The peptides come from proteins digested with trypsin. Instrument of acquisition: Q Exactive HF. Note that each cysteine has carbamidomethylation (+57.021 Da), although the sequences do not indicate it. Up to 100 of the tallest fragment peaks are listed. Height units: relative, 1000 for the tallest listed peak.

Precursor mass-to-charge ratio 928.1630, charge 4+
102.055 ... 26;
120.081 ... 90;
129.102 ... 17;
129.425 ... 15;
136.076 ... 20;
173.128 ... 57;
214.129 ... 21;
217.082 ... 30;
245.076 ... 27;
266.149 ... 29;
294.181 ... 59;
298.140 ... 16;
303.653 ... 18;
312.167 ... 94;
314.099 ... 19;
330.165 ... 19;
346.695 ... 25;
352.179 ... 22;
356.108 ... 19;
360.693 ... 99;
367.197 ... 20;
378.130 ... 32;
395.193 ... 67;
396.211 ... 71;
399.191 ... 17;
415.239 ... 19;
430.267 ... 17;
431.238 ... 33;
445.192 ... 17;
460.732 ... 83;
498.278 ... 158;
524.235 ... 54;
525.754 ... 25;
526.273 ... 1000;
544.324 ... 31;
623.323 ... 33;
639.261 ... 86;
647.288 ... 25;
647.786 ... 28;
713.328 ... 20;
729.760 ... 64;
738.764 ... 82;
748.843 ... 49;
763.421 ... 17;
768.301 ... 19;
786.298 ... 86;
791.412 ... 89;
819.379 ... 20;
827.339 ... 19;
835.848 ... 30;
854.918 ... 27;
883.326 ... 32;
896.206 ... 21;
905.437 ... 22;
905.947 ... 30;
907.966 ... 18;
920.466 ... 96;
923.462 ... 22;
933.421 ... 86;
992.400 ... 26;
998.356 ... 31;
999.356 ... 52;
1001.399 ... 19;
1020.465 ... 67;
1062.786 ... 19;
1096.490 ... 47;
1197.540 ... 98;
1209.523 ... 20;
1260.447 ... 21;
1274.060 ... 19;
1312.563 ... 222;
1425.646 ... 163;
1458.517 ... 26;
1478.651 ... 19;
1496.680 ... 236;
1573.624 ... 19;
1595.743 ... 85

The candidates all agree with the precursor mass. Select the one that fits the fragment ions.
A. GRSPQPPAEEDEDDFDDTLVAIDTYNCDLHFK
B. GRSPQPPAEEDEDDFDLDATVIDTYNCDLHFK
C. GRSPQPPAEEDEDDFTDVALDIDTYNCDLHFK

A, which is GRSPQPPAEEDEDDFDDTLVAIDTYNCDLHFK. Looking at matched b and y ions, we get 28 for A, 22 for B and 22 for C.

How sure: 99%
Annotation: 294.181 = y2; 431.238 = y3; 544.324 = y4; 819.379 = y6; 933.421 = y7; 1096.490 = y8; 1197.540 = y9; 1312.563 = y10; 1425.646 = y11; 713.328 = y11++; 1496.680 = y12; 748.843 = y12++; 1595.743 = y13; 854.918 = y14++; 905.437 = y15++; 1020.465 = y17++; 214.129 = b2; 526.273 = b5; 623.323 = b6; 312.167 = b6++; 360.693 = b7++; 791.412 = b8; 396.211 = b8++; 920.466 = b9; 460.732 = b9++; 647.288 = b12++; 835.848 = b15++; 1001.399 = b18++; 129.102 = y1-H2O; 647.786 = y10-H2O++; 1478.651 = y12-H2O; 303.653 = b6-NH3++; 352.179 = b7-NH3++; 827.339 = b15-NH3++; 992.400 = b18-H2O++; 498.278 = a5; 763.421 = a8; 217.082 = internal DT; 245.076 = internal ED; 266.149 = internal PPA; 298.140 = internal PAE; 330.165 = internal DTL; 378.130 = internal DDF; 395.193 = internal PPAE; 445.192 = internal DDTL; 524.235 = internal PPAEE; 639.261 = internal PPAEED; 102.055 = imm E; 120.081 = imm F; 136.076 = imm Y